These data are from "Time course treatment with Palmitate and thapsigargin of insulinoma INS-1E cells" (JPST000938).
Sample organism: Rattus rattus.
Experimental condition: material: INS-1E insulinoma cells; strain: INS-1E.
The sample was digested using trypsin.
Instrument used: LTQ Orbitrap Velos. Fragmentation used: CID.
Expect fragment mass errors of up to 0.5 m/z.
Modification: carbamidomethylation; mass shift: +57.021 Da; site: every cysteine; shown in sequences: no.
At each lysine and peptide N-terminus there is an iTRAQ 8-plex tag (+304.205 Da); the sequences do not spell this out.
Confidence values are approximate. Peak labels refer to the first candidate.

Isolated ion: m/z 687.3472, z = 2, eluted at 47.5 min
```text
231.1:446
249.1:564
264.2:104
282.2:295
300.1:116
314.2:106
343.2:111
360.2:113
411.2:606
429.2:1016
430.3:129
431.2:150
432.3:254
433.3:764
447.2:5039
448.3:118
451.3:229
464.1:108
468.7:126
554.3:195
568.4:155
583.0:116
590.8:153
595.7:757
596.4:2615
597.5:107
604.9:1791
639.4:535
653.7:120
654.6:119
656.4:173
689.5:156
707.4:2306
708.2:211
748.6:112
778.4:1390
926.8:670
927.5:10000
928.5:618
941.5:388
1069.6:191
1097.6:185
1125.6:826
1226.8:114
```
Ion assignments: y2 at 249.1 | y4 at 447.2 | y6 at 707.4 | y7 at 778.4 | y8 at 941.5 | b1 at 433.3 | b2 at 596.4 | b5 at 927.5 | b7 at 1125.6 | y2-H2O at 231.1 | y4-H2O at 429.2 | a3 at 639.4 | y4-H2O+i at 430.3 | y4+i at 448.3 | b2+i at 597.5 | y6+i at 708.2 | b5+i at 928.5
Match: QYAPYPTTE 99%
Modifications: only the fixed ones; Formula: C56[13C]7H92N13[15N]O20; Theoretical neutral mass: 1372.6818 Da; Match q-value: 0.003; Protein match: Secretogranin-1 (Chgb, O35314); Position in protein: 500-508; Peptide ends: one end was not made by the enzyme; Stretches of unproven order: P4-Y5, P6-T7, T8-E9